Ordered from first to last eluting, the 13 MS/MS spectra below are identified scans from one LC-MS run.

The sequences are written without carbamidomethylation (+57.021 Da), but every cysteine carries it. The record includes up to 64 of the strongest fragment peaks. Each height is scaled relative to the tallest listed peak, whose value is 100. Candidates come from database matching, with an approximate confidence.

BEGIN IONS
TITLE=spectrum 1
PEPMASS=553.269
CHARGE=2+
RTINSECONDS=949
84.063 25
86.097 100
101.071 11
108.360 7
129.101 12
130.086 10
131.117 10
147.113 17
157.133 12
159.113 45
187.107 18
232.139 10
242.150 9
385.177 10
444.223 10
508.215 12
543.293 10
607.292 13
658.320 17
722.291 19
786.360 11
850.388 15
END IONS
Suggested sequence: AAIQDVM[Oxidation]EGR
Estimated probability: 0.90
Interpreted peaks: 86.10 (Imm-L/I), 101.07 (Imm-Q), 232.14 (y2), 444.22 (y4-CH4SO), 508.22 (y4), 607.29 (y5), 658.32 (y6-CH4SO), 850.39 (y7)

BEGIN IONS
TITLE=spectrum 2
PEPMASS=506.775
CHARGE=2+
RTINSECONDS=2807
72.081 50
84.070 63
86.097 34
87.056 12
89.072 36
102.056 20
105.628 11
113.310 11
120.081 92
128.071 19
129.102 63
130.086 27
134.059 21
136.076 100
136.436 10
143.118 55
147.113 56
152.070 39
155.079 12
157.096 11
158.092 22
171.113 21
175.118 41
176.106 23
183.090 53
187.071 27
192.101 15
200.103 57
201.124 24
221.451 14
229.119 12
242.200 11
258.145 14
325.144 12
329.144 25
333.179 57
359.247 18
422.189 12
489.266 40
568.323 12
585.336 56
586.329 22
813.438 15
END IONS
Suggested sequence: AQEVPEAIR
Estimated probability: 0.99
Interpreted peaks: 72.08 (Imm-V), 86.10 (Imm-L/I), 102.06 (Imm-E), 158.09 (y1-NH3), 175.12 (y1), 200.10 (b2), 329.14 (b3), 585.34 (y5), 813.44 (y7)

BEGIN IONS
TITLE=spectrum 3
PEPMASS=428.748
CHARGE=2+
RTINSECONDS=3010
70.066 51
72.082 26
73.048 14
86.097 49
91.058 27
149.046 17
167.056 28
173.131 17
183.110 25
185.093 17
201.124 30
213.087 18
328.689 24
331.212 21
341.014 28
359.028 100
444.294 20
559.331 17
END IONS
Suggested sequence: LSPDLVGR
Estimated probability: 0.90
Interpreted peaks: 70.07 (Imm-P), 72.08 (Imm-V), 86.10 (Imm-L/I), 173.13 (a2), 183.11 (b2-H2O), 185.09 (internal SP), 201.12 (b2), 213.09 (internal PD), 328.69 (y6++), 331.21 (y3), 444.29 (y4)

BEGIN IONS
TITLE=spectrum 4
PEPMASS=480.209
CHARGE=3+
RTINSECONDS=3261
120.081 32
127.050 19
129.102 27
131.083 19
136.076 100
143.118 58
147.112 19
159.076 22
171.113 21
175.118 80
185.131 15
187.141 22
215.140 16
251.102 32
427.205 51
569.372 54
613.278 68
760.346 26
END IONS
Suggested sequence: TGDYNQFWHDR
Estimated probability: 0.99
Interpreted peaks: 120.08 (Imm-F), 131.08 (a2), 136.08 (Imm-Y), 159.08 (b2), 175.12 (y1), 427.21 (y3), 613.28 (y4), 760.35 (y5)

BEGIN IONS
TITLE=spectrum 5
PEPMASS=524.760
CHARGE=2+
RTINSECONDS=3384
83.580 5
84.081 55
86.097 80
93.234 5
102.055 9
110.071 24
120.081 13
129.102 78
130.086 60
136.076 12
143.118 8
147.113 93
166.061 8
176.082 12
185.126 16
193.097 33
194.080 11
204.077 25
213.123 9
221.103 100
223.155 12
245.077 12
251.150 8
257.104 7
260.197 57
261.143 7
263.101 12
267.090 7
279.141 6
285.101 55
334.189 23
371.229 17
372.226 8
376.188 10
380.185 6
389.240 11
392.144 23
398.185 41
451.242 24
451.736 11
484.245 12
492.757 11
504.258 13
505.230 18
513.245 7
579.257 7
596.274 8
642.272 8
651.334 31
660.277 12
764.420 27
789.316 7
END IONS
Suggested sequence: M[Oxidation]HIFDELK
Estimated probability: 0.99
Interpreted peaks: 84.08 (Imm-K-NH3), 86.10 (Imm-L/I), 102.06 (Imm-E), 110.07 (Imm-H), 120.08 (Imm-F), 129.10 (y1-H2O), 130.09 (y1-NH3), 147.11 (y1), 221.10 (b2-CH4SO), 223.16 (internal HI-CO), 245.08 (internal DE), 251.15 (internal HI), 257.10 (a2), 260.20 (y2), 263.10 (internal FD), 267.09 (b2-H2O), 285.10 (b2), 334.19 (b3-CH4SO), 371.23 (y3-H2O), 376.19 (internal IFD), 389.24 (y3), 392.14 (internal FDE), 398.19 (b3), 451.24 (y7++), 492.76 (parent-CH4SO++), 505.23 (internal IFDE), 513.25 (internal HIFD), 642.27 (b5-H2O), 651.33 (y5), 660.28 (b5), 764.42 (y6), 789.32 (b6)

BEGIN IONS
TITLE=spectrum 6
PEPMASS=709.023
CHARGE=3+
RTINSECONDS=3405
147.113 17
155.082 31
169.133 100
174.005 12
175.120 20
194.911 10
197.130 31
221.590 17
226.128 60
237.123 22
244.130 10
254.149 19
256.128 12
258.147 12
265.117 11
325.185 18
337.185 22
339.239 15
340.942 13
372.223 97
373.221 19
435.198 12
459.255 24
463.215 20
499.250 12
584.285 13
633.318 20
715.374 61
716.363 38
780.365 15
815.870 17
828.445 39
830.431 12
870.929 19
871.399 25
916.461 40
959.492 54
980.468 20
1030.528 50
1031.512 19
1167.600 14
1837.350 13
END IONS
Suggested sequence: LGPVQYEGNHAMLGAQSPQK
Estimated probability: 0.90
Interpreted peaks: 147.11 (y1), 254.15 (internal GPV), 258.15 (y2-NH3), 325.19 (internal PVQ), 372.22 (y3), 459.26 (y4), 715.37 (y7), 815.87 (y15++), 828.45 (y8), 871.40 (y16-NH3++), 959.49 (y9), 1030.53 (y10), 1167.60 (y11)

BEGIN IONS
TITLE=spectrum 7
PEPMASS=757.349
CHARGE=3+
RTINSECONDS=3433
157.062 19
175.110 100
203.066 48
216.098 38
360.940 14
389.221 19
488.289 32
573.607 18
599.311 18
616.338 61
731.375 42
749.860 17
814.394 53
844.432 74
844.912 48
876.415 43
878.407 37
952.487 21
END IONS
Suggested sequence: SDTNTPNRYETIM[Oxidation]DQVVDR
Estimated probability: 0.90
Interpreted peaks: 203.07 (b2), 216.10 (internal TN), 389.22 (y3), 488.29 (y4), 599.31 (y5-NH3), 616.34 (y5), 731.38 (y6), 844.43 (y14-CH4SO++), 876.42 (y14++), 878.41 (y7)

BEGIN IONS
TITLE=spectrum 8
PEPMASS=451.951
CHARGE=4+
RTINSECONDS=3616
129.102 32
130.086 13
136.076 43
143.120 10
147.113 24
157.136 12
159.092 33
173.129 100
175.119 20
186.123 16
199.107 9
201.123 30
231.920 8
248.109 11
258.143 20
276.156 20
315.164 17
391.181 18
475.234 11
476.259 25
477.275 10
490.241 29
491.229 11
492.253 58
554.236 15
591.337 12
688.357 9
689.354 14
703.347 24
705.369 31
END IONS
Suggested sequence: DKEGTFHYSWYDEK
Estimated probability: 0.90
Interpreted peaks: 129.10 (y1-H2O), 130.09 (y1-NH3), 136.08 (Imm-Y), 147.11 (y1), 159.09 (Imm-W), 258.14 (y2-H2O), 276.16 (y2), 315.16 (internal KEG), 391.18 (y3), 554.24 (y4)

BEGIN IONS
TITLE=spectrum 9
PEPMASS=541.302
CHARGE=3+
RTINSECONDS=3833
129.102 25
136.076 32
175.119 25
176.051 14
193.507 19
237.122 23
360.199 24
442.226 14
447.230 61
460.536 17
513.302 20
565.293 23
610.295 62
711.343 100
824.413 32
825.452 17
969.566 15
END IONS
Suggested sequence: VKDAVVSVITYSANR
Estimated probability: 0.99
Interpreted peaks: 136.08 (Imm-Y), 175.12 (y1), 360.20 (y3), 447.23 (y4), 513.30 (b5), 610.30 (y5), 711.34 (y6)

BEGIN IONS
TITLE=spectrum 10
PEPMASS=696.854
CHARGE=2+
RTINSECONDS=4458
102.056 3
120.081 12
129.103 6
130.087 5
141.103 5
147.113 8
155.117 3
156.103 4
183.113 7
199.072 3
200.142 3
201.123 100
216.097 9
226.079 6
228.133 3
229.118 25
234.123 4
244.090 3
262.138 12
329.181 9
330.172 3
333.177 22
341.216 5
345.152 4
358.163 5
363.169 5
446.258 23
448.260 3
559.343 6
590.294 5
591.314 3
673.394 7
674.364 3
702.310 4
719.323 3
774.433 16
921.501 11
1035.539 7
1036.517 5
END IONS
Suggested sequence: DLENFTNIIADK
Estimated probability: 0.99
Interpreted peaks: 102.06 (Imm-E), 120.08 (Imm-F), 129.10 (y1-H2O), 130.09 (y1-NH3), 147.11 (y1), 201.12 (a2), 216.10 (internal TN), 226.08 (internal EN-H2O), 228.13 (internal NI), 229.12 (b2), 244.09 (internal EN), 262.14 (y2), 329.18 (internal TNI), 330.17 (a3), 333.18 (y3), 341.22 (internal NII), 358.16 (b3), 446.26 (y4), 559.34 (y5), 673.39 (y6), 702.31 (b6-H2O), 774.43 (y7), 921.50 (y8), 1035.54 (y9)

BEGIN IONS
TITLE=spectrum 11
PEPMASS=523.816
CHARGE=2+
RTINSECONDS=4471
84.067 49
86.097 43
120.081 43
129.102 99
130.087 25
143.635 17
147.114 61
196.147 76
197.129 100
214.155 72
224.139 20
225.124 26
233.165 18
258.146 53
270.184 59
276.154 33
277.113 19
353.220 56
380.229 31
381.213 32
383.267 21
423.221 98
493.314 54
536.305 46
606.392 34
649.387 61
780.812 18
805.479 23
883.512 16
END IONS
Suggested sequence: QLGVLLFEK
Estimated probability: 0.99
Interpreted peaks: 86.10 (Imm-L/I), 120.08 (Imm-F), 129.10 (y1-H2O), 130.09 (y1-NH3), 147.11 (y1), 214.16 (a2), 224.14 (b2-H2O), 225.12 (b2-NH3), 258.15 (y2-H2O), 276.15 (y2), 380.23 (b4-H2O), 381.21 (b4-NH3), 423.22 (y3), 493.31 (b5-H2O), 536.31 (y4), 606.39 (b6-H2O), 649.39 (y5), 805.48 (y7)

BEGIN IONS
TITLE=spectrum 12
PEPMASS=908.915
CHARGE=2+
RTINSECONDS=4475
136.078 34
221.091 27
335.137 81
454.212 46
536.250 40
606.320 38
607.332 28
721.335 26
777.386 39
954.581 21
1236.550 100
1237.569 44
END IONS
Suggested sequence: YGNFVPSMAEDWSVSK
Estimated probability: 0.90
Interpreted peaks: 136.08 (Imm-Y), 221.09 (b2), 335.14 (b3), 606.32 (y5), 1236.55 (y11)

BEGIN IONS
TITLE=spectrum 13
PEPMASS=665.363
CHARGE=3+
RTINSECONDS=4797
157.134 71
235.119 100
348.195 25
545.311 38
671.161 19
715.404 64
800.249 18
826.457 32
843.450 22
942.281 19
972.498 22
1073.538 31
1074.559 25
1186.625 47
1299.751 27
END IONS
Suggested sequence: ALFEPHLLTEQGLEQLR
Estimated probability: 0.90
Interpreted peaks: 157.13 (a2), 235.12 (internal PH), 545.31 (y4), 715.40 (y6), 826.46 (y7-NH3), 843.45 (y7), 972.50 (y8), 1073.54 (y9), 1186.63 (y10), 1299.75 (y11)

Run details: The study covers Streptococcus pneumoniae TIGR4 and Streptococcus pneumoniae D39. Sample conditions: strain: TIGR4; genotype: wild type; material: cell lysate; extract: size-exclusion fractions 4-5, >10 kDa, SDS-PAGE band. Cleaved with trypsin. Instrument | Q Exactive HF.